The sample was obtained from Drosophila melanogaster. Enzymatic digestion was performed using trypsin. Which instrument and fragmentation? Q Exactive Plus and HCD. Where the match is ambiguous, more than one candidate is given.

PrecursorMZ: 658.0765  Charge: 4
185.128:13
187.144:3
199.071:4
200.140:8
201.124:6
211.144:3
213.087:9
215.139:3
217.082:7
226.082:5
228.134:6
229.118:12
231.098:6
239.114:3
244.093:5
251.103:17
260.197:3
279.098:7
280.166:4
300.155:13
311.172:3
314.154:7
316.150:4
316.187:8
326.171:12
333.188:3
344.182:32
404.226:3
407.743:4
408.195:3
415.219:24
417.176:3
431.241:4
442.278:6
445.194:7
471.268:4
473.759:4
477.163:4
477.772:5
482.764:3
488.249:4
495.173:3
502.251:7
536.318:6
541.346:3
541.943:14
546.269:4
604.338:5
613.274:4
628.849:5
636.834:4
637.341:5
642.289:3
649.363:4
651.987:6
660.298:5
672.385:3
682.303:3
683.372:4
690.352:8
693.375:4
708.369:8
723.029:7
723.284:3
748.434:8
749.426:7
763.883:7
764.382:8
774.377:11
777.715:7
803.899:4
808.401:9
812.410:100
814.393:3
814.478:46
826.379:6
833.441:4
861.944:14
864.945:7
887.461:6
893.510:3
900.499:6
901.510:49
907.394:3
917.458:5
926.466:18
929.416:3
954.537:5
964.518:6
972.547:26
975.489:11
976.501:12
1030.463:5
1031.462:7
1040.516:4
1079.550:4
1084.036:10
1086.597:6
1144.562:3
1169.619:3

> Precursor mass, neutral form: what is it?
Applying (m/z − 1.00728) × 4 yields 2628.277 Da.

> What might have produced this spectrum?
ALDYSEVEVPFGDKDQKGDFTLR (confidence 0.99)

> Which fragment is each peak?
y14^2 812.410; y16^2 926.466; y15^2 861.944; y14^3 541.943; b2 185.128; b3 300.155; internal EVP 326.171; y19^2 1084.036; y12^2 690.352; y6 708.369; y13^2+i 764.382; y13^2 763.883; internal SEVE 445.194; y19^3 723.029; y8 964.518; y4 536.318; y16-18^2 917.458; internal PFGDKD 660.298; internal SEV 316.150; y8-18^2 473.759; y9 1079.550; y18^2 1040.516; y14-17^2 803.899; y8^2 482.764; internal DYSE 495.173; internal PFGD 417.176
Likely co-fragmented peptide: ENLDDLKQELDIDFHK/3 at m/z 657.99, with b2 244.093; y3 431.241; y4 546.269; y6 774.377; y7 887.461; y9 1144.562